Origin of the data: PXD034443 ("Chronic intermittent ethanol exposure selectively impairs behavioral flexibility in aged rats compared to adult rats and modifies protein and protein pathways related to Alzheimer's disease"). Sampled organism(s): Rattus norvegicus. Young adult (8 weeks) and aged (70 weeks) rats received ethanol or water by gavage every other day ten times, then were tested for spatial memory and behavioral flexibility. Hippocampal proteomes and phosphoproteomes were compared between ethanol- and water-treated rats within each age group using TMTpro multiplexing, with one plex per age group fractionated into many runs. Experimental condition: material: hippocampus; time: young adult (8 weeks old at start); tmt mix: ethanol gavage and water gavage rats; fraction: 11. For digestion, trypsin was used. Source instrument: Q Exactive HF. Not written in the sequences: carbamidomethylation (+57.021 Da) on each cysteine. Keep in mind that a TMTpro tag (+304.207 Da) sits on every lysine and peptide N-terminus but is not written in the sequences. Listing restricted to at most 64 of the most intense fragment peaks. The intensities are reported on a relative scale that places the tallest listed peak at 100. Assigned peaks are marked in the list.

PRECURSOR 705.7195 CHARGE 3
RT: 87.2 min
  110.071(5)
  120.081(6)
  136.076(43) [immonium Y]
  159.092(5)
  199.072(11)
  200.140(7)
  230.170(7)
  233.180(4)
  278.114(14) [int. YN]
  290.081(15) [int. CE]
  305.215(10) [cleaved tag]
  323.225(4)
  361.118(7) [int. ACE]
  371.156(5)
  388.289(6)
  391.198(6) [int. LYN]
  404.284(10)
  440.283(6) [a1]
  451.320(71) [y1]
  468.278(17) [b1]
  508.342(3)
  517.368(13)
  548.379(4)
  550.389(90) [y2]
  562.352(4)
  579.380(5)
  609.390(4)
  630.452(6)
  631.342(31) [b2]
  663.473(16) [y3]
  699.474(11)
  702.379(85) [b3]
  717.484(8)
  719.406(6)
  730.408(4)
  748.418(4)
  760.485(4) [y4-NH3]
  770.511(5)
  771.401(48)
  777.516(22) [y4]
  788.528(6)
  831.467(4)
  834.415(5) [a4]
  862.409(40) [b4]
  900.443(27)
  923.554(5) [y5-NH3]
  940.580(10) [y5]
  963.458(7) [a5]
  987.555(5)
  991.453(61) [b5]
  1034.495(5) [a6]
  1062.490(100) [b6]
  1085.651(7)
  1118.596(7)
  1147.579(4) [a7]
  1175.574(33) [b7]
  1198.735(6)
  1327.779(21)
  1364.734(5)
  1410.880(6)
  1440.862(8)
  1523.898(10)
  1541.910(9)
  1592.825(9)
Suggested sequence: YYACEALYNIVK
Assignment confidence: 99%
Modified residues: only the fixed ones | Calculated monoisotopic mass: 2114.1367 Da | Precursor mass error: -0.0 ppm | Bond coverage: 11 of 11 | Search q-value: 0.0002 | Source protein: Protein VAC14 homolog (Vac14, Q80W92) | Neutral mass: 2114.137 Da | Residues whose order the peaks leave open: none